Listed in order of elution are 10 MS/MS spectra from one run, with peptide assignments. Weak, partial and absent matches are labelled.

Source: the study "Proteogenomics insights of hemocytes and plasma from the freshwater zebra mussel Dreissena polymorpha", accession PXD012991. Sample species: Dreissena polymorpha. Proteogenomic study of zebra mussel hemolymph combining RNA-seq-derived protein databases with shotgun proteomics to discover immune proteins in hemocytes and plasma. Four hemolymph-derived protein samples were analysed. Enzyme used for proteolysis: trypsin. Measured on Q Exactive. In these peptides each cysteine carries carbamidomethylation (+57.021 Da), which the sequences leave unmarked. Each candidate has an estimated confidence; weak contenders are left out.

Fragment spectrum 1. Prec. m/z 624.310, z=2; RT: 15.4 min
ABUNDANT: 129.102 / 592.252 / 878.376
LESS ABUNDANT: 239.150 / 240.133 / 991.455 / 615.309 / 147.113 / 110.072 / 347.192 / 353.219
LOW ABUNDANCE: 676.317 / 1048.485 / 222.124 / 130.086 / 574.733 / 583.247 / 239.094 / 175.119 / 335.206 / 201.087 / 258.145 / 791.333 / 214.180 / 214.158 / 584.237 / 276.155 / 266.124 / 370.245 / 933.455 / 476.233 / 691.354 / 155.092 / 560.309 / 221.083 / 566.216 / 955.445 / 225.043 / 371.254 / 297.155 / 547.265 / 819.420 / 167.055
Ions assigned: 147.113 = y1 +K | 276.155 = y2 +E | 347.192 = y3 +A | 476.233 = y4 +E | 547.265 = y5 +A | 676.317 = y6 +E | 791.333 = y7 +D | 878.376 = y8 +S | 991.455 = y9 +I | 370.245 = b3 +QKI | 129.102 = y1-H2O | 130.086 = y1-NH3 | 258.145 = y2-H2O | 239.150 = b2-H2O | 240.133 = b2-NH3 | 353.219 = b3-NH3 | 955.445 = b9-NH3 | 615.309 = precursor-H2O++ | 201.087 = int. EA
Proposed peptides:
  QKISDEAEAEK: 99%
Elemental formula: C51H86N14O22
Cleavages seen: 9 of 10
Precursor neutral mass: 1246.605 Da

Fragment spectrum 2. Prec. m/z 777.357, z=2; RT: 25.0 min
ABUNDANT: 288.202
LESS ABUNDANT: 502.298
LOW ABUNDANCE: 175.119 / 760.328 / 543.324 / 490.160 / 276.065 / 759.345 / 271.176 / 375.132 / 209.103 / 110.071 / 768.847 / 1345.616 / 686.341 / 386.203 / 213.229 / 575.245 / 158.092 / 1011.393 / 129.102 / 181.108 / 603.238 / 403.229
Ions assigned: 175.119 = y1 +R | 543.324 = y5 | 1345.616 = y12 | 209.103 = b2 +HA | 1011.393 = b9 | 158.092 = y1-NH3 | 181.108 = a2 | 768.847 = precursor-NH3++ | 110.071 = imm H
Proposed peptides:
  HAAEQNNMDPSIAR: 60%
  something else: 40%
Precursor neutral mass: 1552.699 Da

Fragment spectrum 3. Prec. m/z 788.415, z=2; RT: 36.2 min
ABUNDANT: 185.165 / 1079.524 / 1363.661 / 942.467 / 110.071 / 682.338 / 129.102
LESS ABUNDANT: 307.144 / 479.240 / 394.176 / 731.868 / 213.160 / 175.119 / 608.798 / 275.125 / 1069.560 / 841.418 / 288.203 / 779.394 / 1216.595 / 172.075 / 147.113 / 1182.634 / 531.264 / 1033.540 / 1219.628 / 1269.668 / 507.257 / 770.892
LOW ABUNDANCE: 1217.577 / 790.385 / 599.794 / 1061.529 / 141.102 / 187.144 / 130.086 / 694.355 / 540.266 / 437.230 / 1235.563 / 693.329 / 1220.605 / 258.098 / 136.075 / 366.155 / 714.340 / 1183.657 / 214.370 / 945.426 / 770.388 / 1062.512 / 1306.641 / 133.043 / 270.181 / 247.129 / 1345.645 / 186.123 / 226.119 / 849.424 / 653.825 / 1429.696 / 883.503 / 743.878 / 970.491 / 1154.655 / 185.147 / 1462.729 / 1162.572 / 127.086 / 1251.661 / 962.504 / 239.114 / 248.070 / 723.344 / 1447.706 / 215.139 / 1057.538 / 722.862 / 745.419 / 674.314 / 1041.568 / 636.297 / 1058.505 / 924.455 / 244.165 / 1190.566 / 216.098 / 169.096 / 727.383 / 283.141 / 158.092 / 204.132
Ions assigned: 147.113 = y1 +K | 307.144 = y2 +C | 394.176 = y3 +S | 507.257 = y4 +I | 636.297 = y5 +E | 693.329 = y6 +G | 849.424 = y7 +R | 962.504 = y8 +I | 1033.540 = y9 +A | 1162.572 = y10 +E | 1219.628 = y11 +G | 1306.641 = y12 +S | 653.825 = y12++ | 1363.661 = y13 +G | 682.338 = y13++ | 1462.729 = y14 +V | 731.868 = y14++ | 213.160 = b2 +LV | 270.181 = b3 +G | 883.503 = b9 | 1069.560 = b11 +GE | 1182.634 = b12 +I | 1269.668 = b13 +S | 1429.696 = b14 +C | 129.102 = y1-H2O | 130.086 = y1-NH3 | 1345.645 = y13-H2O | 722.862 = y14-H2O++ | 723.344 = y14-NH3++ | 1251.661 = b13-H2O | 185.165 = a2 | 1041.568 = a11 | 1154.655 = a12 | 779.394 = precursor-H2O++ | 248.070 = int. SC | 133.043 = imm C(cam)
Proposed peptides:
  LVGSGEAIRGEISCK: 99%
Elemental formula: C65H114N20O23S
Cleavages seen: 14 of 14
From protein: Inorganic pyrophosphatase (DPMN_024284, A0A9D4LPG1)
Taxon: Dreissena polymorpha
Precursor neutral mass: 1574.815 Da

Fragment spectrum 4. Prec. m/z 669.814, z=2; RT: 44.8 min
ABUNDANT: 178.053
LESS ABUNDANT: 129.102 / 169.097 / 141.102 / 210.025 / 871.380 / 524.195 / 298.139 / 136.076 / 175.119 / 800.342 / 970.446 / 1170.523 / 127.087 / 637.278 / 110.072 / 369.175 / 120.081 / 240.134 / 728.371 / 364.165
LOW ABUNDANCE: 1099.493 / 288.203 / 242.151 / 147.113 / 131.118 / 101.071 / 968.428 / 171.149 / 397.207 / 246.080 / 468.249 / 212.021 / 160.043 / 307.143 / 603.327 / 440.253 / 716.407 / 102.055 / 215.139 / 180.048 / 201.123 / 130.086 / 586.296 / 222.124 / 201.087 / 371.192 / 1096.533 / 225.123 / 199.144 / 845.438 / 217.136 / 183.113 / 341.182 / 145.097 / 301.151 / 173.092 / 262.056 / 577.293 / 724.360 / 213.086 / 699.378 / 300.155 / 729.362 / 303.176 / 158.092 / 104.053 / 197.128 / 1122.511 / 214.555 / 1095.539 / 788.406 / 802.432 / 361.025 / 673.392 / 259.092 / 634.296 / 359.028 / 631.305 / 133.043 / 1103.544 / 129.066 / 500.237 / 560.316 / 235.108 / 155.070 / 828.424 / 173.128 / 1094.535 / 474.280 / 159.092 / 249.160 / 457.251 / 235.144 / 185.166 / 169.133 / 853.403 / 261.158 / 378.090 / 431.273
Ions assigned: 147.113 = y1 +K | 307.143 = y2 +C | 364.165 = y3 +G | 524.195 = y4 +C | 637.278 = y5 +I | 800.342 = y6 +Y | 871.380 = y7 +A | 970.446 = y8 +V | 1099.493 = y9 +E | 1170.523 = y10 +A | 634.296 = y11++ +P | 169.097 = b2 +AP | 240.134 = b3 +A | 369.175 = b4 +E | 468.249 = b5 +V | 129.102 = y1-H2O | 130.086 = y1-NH3 | 222.124 = b3-H2O | 141.102 = a2 | 341.182 = a4 | 440.253 = a5 | 298.139 = int. PAE | 300.155 = int. AEV | 371.192 = int. AEVA | 378.090 = int. CGC | 397.207 = int. PAEV | 631.305 = int. PAEVAY | 102.055 = imm E | 133.043 = imm C(cam) | 136.076 = imm Y
Proposed peptides:
  APAEVAYICGCK: 99%
Elemental formula: C57H91N15O18S2
Cleavages seen: 11 of 11
Precursor neutral mass: 1337.613 Da

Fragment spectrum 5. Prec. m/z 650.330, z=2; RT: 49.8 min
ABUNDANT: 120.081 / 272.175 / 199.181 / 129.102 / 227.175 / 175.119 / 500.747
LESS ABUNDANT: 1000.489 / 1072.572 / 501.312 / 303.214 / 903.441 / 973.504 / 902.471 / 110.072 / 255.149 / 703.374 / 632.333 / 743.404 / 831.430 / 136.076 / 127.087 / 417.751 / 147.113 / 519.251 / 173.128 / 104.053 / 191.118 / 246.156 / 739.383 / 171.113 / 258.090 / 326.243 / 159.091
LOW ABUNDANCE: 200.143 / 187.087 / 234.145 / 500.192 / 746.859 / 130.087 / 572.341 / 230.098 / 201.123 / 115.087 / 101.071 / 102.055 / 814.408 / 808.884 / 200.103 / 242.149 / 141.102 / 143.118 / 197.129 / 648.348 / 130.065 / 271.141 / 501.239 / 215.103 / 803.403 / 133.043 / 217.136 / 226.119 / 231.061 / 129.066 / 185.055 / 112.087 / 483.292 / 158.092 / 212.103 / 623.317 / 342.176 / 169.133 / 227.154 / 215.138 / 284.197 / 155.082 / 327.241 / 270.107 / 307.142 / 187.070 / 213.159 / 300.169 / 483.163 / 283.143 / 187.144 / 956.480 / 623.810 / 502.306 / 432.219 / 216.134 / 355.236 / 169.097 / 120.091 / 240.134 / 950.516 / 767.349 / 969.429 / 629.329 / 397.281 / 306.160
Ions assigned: 147.113 = y1 +K | 234.145 = y2 +S | 572.341 = y6 | 743.404 = y8 +GN | 903.441 = y9 +C | 1000.489 = y10 +P | 500.747 = y10++ | 300.169 = b2 +WI | 129.102 = y1-H2O | 130.087 = y1-NH3 | 216.134 = y2-H2O | 483.292 = y5-H2O | 272.175 = a2 | 226.119 = int. APG | 500.192 = int. PCGNA | 133.043 = imm C(cam) | 159.091 = imm W
Proposed peptides:
  WIPCGNAPGLSK: 99%
Elemental formula: C58H90N16O16S
Cleavages seen: 6 of 11
Precursor neutral mass: 1298.645 Da

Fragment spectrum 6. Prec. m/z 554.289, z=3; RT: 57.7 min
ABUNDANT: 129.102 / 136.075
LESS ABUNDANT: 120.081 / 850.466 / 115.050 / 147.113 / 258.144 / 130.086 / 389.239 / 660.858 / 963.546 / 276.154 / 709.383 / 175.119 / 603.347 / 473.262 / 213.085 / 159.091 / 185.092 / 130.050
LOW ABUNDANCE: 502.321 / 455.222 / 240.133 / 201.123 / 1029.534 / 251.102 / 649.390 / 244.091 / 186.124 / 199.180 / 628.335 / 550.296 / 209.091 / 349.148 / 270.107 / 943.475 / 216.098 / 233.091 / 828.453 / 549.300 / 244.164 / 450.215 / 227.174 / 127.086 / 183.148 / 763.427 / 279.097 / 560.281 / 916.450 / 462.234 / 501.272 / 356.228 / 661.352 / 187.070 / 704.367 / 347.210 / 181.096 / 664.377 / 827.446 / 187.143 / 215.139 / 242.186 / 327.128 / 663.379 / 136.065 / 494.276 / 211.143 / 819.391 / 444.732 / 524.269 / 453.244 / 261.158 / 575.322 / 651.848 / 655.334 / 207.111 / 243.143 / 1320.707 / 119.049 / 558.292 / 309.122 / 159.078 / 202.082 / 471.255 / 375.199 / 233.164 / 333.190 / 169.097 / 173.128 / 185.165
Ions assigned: 147.113 = y1 +K | 276.154 = y2 +E | 389.239 = y3 +L | 502.321 = y4 +L | 649.390 = y5 +F | 763.427 = y6 +N | 850.466 = y7 +S | 963.546 = y8 +I | 603.347 = y11++ +GGK | 1320.707 = y12 +D | 660.858 = y12++ | 709.383 = y13++ +P | 115.050 = b2 +GG | 244.091 = b3 +E | 129.102 = y1-H2O | 130.086 = y1-NH3 | 258.144 = y2-H2O | 473.262 = y8-H2O++ | 651.848 = y12-H2O++ | 216.098 = a3 | 243.143 = int. GGK | 270.107 = int. PDG | 327.128 = int. PDGG | 349.148 = int. SNF | 356.228 = int. GGKI | 375.199 = int. NFL | 455.222 = int. PDGGK | 462.234 = int. ISNF | 120.081 = imm F
Proposed peptides:
  GGEPDGGKISNFLLEK: 99%
Elemental formula: C73H117N19O25
Cleavages seen: 12 of 15
From protein: Uncharacterized protein (DPMN_114026, A0A9D4KJ51)
Taxon: Dreissena polymorpha
Precursor neutral mass: 1659.845 Da

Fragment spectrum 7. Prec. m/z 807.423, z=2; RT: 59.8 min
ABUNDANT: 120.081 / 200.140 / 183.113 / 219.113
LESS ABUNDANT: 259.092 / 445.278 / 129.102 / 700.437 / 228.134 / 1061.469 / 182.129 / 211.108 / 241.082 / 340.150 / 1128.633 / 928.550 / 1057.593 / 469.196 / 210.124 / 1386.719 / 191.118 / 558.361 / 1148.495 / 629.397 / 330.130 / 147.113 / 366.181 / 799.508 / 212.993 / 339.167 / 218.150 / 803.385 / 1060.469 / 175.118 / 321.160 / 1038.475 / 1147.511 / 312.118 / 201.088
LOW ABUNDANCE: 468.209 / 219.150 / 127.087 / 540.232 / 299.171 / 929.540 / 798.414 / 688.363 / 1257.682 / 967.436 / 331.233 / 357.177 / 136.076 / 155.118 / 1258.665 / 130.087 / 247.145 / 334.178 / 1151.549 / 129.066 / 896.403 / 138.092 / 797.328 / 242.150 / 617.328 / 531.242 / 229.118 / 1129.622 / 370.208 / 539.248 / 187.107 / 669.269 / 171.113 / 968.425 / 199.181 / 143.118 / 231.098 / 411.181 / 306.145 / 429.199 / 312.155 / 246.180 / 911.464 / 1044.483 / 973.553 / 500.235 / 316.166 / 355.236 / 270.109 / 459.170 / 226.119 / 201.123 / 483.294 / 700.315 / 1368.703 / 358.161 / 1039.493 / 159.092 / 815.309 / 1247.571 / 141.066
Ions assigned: 147.113 = y1 +K | 218.150 = y2 +A | 331.233 = y3 +L | 445.278 = y4 +N | 558.361 = y5 +I | 629.397 = y6 +A | 700.437 = y7 +A | 799.508 = y8 +V | 928.550 = y9 +E | 1057.593 = y10 +E | 1128.633 = y11 +A | 1257.682 = y12 +E | 1386.719 = y13 +E | 228.134 = b2 +QV | 357.177 = b3 +E | 129.102 = y1-H2O | 130.087 = y1-NH3 | 201.123 = y2-NH3 | 1368.703 = y13-H2O | 210.124 = b2-H2O | 211.108 = b2-NH3 | 339.167 = b3-H2O | 340.150 = b3-NH3 | 468.209 = b4-H2O | 469.196 = b4-NH3 | 539.248 = b5-H2O | 540.232 = b5-NH3 | 669.269 = b6-NH3 | 797.328 = b7-H2O | 896.403 = b8-H2O | 967.436 = b9-H2O | 968.425 = b9-NH3 | 1038.475 = b10-H2O | 1151.549 = b11-H2O | 200.140 = a2 | 798.414 = precursor-H2O++ | 143.118 = int. VA-CO | 171.113 = int. VA | 201.088 = int. EA | 229.118 = int. VE | 231.098 = int. EE-CO | 241.082 = int. EE-H2O | 242.150 = int. VAA | 259.092 = int. EE | 299.171 = int. AIN | 312.118 = int. EEA-H2O | 330.130 = int. EEA | 355.236 = int. VAAI | 358.161 = int. VEE | 370.208 = int. AAIN | 429.199 = int. VEEA | 459.170 = int. EEAE
Proposed peptides:
  QVEEAEEVAAINLAK: 99%
Elemental formula: C69H116N18O26
Cleavages seen: 13 of 14
Precursor neutral mass: 1612.831 Da

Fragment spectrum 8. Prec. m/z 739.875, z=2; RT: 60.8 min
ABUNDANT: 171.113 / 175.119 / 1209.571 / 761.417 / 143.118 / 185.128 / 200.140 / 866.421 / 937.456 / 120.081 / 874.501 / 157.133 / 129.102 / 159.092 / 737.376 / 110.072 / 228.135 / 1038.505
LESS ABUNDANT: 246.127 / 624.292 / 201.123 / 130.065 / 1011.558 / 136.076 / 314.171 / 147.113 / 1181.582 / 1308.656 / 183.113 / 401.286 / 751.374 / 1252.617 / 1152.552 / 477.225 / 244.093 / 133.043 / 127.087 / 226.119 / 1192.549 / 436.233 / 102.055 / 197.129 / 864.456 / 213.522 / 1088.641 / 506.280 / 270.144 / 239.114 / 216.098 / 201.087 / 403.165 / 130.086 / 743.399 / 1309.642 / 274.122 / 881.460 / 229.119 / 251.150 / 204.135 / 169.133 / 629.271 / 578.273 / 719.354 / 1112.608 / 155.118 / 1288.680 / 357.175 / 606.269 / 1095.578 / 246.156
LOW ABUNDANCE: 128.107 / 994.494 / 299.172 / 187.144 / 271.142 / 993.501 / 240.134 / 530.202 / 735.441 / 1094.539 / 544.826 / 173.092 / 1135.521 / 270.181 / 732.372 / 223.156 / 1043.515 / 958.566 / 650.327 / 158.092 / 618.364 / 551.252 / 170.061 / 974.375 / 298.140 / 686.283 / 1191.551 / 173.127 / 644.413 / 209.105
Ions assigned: 175.119 = y1 +R | 246.156 = y2 +A | 477.225 = y4 +CA | 624.292 = y5 +F | 737.376 = y6 +L | 866.421 = y7 +E | 937.456 = y8 +A | 1038.505 = y9 +T | 1152.552 = y10 +N | 1209.571 = y11 +G | 171.113 = b2 +AV | 270.181 = b3 +V | 158.092 = y1-NH3 | 1135.521 = y10-NH3 | 1191.551 = y11-H2O | 1192.549 = y11-NH3 | 143.118 = a2 | 271.142 = int. VGN | 314.171 = int. AEL | 102.055 = imm E | 120.081 = imm F | 133.043 = imm C(cam)
Proposed peptides:
  AVVGNTAELFCAAR: 99%
Elemental formula: C63H103N19O20S
Cleavages seen: 11 of 13
From protein: Uncharacterized protein (DPMN_193791, A0A9D3Y3Z6)
Taxon: Dreissena polymorpha
Precursor neutral mass: 1477.735 Da

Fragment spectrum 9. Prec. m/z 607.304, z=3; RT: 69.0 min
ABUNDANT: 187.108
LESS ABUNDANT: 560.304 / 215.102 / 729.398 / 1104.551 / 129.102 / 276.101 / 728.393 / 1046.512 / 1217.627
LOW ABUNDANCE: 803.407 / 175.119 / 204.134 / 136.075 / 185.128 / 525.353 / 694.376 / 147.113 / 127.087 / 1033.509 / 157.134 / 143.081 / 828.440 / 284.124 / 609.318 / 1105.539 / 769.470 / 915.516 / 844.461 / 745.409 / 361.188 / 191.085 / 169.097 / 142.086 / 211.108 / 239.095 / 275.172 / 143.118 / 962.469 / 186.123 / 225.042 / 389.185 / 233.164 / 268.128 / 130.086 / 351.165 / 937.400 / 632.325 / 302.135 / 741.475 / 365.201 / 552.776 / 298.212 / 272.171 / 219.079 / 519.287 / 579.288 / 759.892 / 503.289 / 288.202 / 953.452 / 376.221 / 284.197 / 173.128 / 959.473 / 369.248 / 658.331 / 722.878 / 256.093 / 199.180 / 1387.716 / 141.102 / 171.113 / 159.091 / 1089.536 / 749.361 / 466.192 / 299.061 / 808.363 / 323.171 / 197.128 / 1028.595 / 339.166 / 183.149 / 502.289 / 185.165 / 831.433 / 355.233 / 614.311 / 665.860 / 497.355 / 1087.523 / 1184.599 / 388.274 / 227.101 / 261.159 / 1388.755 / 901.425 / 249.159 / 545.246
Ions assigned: 147.113 = y1 +K | 204.134 = y2 +G | 275.172 = y3 +A | 376.221 = y4 +T | 560.304 = y6 +PS | 831.433 = y8 +RD | 962.469 = y9 +M | 1033.509 = y10 +A | 1104.551 = y11 +A | 552.776 = y11++ | 1217.627 = y12 +I | 609.318 = y12++ | 665.860 = y13++ +I | 694.376 = y14++ +G | 759.892 = y15++ +M | 803.407 = y16++ +S | 215.102 = b2 +DV | 302.135 = b3 +S | 129.102 = y1-H2O | 130.086 = y1-NH3 | 186.123 = y2-H2O | 1087.523 = y11-NH3 | 284.124 = b3-H2O | 187.108 = a2 | 143.081 = int. AA | 143.118 = int. GI-CO | 157.134 = int. IA-CO | 171.113 = int. GI | 185.128 = int. IA | 191.085 = int. SM-CO | 219.079 = int. SM | 276.101 = int. SMG | 284.197 = int. GII | 298.212 = int. IIA | 355.233 = int. GIIA | 369.248 = int. IIAA | 389.185 = int. SMGI
Proposed peptides:
  DVSMGIIAAMRDPSTAGK: 99%
Elemental formula: C75H130N22O26S2
Cleavages seen: 14 of 17
From protein: NADH dehydrogenase [ubiquinone] 1 alpha subcomplex subunit 9, mitochondrial (DPMN_015307, A0A9D4N7I3)
Taxon: Dreissena polymorpha
Precursor neutral mass: 1818.890 Da

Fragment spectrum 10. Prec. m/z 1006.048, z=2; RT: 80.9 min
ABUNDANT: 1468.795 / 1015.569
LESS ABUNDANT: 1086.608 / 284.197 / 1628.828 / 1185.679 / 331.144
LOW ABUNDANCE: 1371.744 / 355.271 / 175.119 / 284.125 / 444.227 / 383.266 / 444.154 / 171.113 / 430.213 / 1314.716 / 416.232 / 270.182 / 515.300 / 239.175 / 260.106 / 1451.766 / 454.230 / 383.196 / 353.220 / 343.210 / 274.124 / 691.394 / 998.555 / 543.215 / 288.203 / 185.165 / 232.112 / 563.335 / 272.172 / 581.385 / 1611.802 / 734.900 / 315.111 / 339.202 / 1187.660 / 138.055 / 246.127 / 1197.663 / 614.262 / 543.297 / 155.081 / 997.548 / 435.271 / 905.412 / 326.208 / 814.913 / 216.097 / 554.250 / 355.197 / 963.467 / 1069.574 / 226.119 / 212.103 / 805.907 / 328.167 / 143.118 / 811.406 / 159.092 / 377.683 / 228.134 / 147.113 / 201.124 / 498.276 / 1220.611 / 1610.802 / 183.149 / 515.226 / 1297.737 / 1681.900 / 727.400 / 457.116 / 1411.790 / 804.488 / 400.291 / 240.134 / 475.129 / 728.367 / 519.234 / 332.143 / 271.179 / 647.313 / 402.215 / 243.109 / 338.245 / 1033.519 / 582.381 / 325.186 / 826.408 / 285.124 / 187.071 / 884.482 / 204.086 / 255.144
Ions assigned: 175.119 = y1 +R | 288.203 = y2 +I | 435.271 = y3 +F | 563.335 = y4 +Q | 691.394 = y5 +Q | 1015.569 = y8 +PNL | 1086.608 = y9 +A | 1185.679 = y10 +V | 1314.716 = y11 +E | 1371.744 = y12 +G | 1468.795 = y13 +P | 734.900 = y13++ | 1628.828 = y14 +C | 814.913 = y14++ | 171.113 = b2 +LG | 284.197 = b3 +L | 383.266 = b4 +V | 543.297 = b5 +C | 826.408 = b8 +PGE | 271.179 = y2-NH3 | 998.555 = y8-NH3 | 1069.574 = y9-NH3 | 1451.766 = y13-NH3 | 1610.802 = y14-H2O | 1611.802 = y14-NH3 | 805.907 = y14-H2O++ | 143.118 = a2 | 355.271 = a4 | 515.300 = a5 | 155.081 = int. PG | 187.071 = int. GE | 212.103 = int. PN | 228.134 = int. NL | 232.112 = int. VC-CO | 260.106 = int. VC | 270.182 = int. GLV | 284.125 = int. PGE | 315.111 = int. CPG | 325.186 = int. PNL | 383.196 = int. PGEV | 430.213 = int. GLVC | 444.154 = int. CPGE | 454.230 = int. PGEVA
Proposed peptides:
  LGLVCPGEVAPNLQQFIR: 99%
Elemental formula: C90H147N25O25S
Cleavages seen: 14 of 17
From protein: Importin N-terminal domain-containing protein (DPMN_081712, A0A9D3Y6T4)
Taxon: Dreissena polymorpha
Precursor neutral mass: 2010.081 Da